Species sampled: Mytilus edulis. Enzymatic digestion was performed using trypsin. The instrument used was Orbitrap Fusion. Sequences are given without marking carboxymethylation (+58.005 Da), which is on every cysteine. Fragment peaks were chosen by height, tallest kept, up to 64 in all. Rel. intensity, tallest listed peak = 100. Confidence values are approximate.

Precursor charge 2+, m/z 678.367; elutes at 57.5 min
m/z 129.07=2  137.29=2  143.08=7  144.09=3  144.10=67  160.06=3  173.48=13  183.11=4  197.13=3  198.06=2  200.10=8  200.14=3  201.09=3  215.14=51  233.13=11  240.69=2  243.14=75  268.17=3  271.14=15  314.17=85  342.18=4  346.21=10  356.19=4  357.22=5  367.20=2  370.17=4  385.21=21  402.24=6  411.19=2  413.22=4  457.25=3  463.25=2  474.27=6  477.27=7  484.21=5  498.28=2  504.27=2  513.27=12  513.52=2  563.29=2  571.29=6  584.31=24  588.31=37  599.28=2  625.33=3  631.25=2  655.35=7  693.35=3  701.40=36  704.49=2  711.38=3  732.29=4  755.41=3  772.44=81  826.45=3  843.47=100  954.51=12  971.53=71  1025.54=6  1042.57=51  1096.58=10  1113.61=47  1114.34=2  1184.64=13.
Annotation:
772.44,y_6
843.47,y_7
971.53,y_8
385.21,b_4
513.27,b_5
584.31,b_6
755.41,y_6-NH3
477.27,y_8-H2O++
367.20,b_4-H2O
357.22,a_4
314.17,internal AIE
356.19,internal QQV
Possible sequences: {"GVDLQAIEQQVR": "likely"}
Measured neutral mass: 1354.719 Da